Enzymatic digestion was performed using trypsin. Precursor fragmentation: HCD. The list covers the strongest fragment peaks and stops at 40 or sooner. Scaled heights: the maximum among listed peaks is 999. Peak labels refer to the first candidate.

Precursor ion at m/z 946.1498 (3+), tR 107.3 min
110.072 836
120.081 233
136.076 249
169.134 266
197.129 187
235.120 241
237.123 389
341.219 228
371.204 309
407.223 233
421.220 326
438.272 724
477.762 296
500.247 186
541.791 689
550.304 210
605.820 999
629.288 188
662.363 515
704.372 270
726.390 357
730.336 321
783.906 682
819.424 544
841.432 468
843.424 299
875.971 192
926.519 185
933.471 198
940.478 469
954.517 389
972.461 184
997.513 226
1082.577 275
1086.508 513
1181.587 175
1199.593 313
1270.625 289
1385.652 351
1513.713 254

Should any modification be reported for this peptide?
Modifications to report: none.

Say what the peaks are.
b10++: 605.820
immonium H: 110.072
b9++: 541.791
b13++: 783.906
b14++: 819.424
b11++: 662.363
y9+: 1086.508
parent-NH3+++: 940.478
b7+: 841.432
b8+: 954.517
b12++: 726.390
y12+: 1385.652
b7++: 421.220
y6+: 730.336
y10+: 1199.593
y3+: 371.204
y7+: 843.424
b8++: 477.762
y11+: 1270.625
b9+: 1082.577
b6+: 704.372
y13+: 1513.713
immonium F: 120.081
b17++: 997.513
b15++: 875.971
y5+: 629.288
y4+: 500.247
a8+: 926.519
y8+: 972.461
y10-H2O+: 1181.587

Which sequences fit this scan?
LREFASHLQQLQDALNELTEEHSK (99%)

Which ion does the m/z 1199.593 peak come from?
That peak, m/z 1199.593, is y10+: the last 10 residues (LNELTEEHSK), charge 1+.

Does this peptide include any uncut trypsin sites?
1, namely after R2.